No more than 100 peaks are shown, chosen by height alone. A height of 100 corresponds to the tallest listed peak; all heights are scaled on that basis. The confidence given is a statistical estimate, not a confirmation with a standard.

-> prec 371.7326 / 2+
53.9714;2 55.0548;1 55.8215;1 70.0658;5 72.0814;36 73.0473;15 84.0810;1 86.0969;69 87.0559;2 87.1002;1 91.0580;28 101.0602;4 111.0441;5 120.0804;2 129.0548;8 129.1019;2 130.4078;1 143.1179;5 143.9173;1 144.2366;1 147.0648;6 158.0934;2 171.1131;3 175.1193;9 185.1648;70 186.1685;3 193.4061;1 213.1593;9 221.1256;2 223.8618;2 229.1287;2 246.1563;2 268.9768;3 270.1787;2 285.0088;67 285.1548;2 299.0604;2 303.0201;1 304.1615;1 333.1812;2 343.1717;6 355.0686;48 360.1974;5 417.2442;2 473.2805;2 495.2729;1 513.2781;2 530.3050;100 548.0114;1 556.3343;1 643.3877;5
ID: VIGINAR
Conf.: confident, 99%
Not ruled out: none
Chemical formula: C32H59N11O9; Bonds covered: 6 of 6; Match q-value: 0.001; Neutral mass: 741.451 Da; Residues the ladder does not order: none
Annotation:
72.0814,V immonium
86.0969,L/I immonium
87.0559,N immonium
87.1002,L/I immonium 13C
143.1179,internal-IG-CO
158.0934,y1-NH3
171.1131,internal-IG
175.1193,y1
185.1648,a2
186.1685,a2 13C
213.1593,b2
229.1287,y2-NH3
246.1563,y2
270.1787,b3
285.1548,internal-GIN
343.1717,y3-NH3
360.1974,y3
473.2805,y4
513.2781,y5-NH3
530.3050,y5
643.3877,y6

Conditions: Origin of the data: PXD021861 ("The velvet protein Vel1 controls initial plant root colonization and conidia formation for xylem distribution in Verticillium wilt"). Species sampled: Verticillium dahliae JR2. The sample was digested using trypsin. Data were collected on Q Exactive HF. Fragments with a clear isotope pattern were recalculated as singly charged ions.